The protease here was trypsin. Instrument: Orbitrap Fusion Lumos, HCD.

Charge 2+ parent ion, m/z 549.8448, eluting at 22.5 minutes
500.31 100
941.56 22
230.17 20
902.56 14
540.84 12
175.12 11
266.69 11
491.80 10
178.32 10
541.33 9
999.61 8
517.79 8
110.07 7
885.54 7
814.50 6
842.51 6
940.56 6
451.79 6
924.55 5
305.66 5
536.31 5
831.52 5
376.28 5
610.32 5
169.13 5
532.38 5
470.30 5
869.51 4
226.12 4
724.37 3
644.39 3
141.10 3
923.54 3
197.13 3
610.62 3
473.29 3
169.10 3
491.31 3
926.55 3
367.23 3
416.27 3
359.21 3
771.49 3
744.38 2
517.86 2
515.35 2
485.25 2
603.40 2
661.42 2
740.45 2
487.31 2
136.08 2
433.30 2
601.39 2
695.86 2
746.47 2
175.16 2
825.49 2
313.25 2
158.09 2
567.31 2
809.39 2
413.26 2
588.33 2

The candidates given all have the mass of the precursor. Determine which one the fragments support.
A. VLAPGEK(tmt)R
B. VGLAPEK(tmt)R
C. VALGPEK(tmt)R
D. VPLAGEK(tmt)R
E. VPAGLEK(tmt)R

E, sequence VPAGLEK(tmt)R.

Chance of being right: 99%
Ions assigned:
m/z 141.10: PA-CO internal
m/z 158.09: y1-NH3
m/z 169.10: PA internal
m/z 169.13: a2
m/z 175.12: y1
m/z 197.13: b2
m/z 226.12: PAG internal
m/z 230.17: whole tag
m/z 416.27: y5^2+
m/z 451.79: y6^2+
m/z 487.31: EK(tmt) internal
m/z 491.31: y7-H2O^2+
m/z 491.80: y7-NH3^2+
m/z 500.31: y7^2+
m/z 515.35: y2-NH3
m/z 532.38: y2
m/z 540.84: parent-H2O^2+
m/z 541.33: parent-NH3^2+
m/z 567.31: b6
m/z 644.39: y3-NH3
m/z 661.42: y3
m/z 814.50: y5-NH3
m/z 831.52: y5
m/z 885.54: y6-NH3
m/z 902.56: y6
m/z 999.61: y7